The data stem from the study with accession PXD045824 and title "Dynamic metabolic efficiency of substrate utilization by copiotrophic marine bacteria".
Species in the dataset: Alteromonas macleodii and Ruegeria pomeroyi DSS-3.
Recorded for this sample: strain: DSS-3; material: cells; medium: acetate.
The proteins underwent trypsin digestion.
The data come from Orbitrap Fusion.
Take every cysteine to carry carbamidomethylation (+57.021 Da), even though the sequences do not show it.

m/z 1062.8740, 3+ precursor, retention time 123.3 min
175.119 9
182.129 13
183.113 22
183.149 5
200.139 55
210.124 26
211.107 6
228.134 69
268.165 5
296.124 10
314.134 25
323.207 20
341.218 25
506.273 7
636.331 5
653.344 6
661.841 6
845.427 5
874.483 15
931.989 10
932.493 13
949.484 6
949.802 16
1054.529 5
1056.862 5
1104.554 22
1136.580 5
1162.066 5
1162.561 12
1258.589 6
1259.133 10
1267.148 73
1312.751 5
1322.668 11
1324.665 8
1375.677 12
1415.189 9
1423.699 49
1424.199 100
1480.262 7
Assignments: y1 175.119 | a2 200.139 | b2-H2O 210.124 | b2-NH3 211.107 | b2 228.134 | internal PTD-H2O 296.124 | internal PTD 314.134 | b3-H2O 323.207 | b3 341.218 | y4 506.273 | b6-H2O 636.331 | y5 653.344 | y15++ 874.483 | y16++ 931.989 | y16++ isotope 932.493 | prec-H2O+++ 1056.862 | y19++ 1104.554 | y20++ 1162.066 | y20++ isotope 1162.561 | b23-NH3++ 1259.133 | y22++ 1267.148 | y23++ 1324.665 | y25-NH3++ 1415.189 | y25++ 1423.699 | y25++ isotope 1424.199 | y26++ 1480.262
Suggested sequence: QVIPTDPLDTEDDSVRVALNQNLFPAYR
Match confidence: 0.90
Lower-ranked matches: n/a
Modifications: none
Monoisotopic mass: 3185.5993 Da
Precursor error: +0.3 ppm
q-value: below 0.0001